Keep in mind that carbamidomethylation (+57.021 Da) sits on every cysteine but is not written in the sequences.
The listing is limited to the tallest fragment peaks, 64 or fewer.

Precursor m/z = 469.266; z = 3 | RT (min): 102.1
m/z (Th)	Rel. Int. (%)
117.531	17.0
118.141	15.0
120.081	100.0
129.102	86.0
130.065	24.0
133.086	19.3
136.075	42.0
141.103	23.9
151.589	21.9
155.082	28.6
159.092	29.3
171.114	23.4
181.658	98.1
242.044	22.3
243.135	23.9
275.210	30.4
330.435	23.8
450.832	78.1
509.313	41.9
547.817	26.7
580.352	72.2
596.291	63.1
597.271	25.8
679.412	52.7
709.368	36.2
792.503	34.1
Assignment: QAIWDLVASFKK
Probability: 90%
Next best: -
Molecular formula: C67H104N16O17 | Calculated monoisotopic mass: 1404.7765 Da | Bond coverage: 5 of 11 | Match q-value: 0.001 | From protein: Doxorubicin resistance ATP-binding protein DrrA (drrA, P9WQL9) | Residues the ladder does not order: Q1-D5, S9-F10
Peak assignments: 120.081 -> imm F; 129.102 -> y1-H2O; 580.352 -> y5; 596.291 -> b5-H2O; 679.412 -> y6; 509.313 -> y4; 709.368 -> b6-H2O; 792.503 -> y7; 275.210 -> y2; 159.092 -> imm W; 597.271 -> b5-NH3; 171.114 -> int. VA

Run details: The analysed material came from Mycobacterium tuberculosis H37Rv. Proteins were digested with trypsin. Instrument used: Orbitrap Eclipse.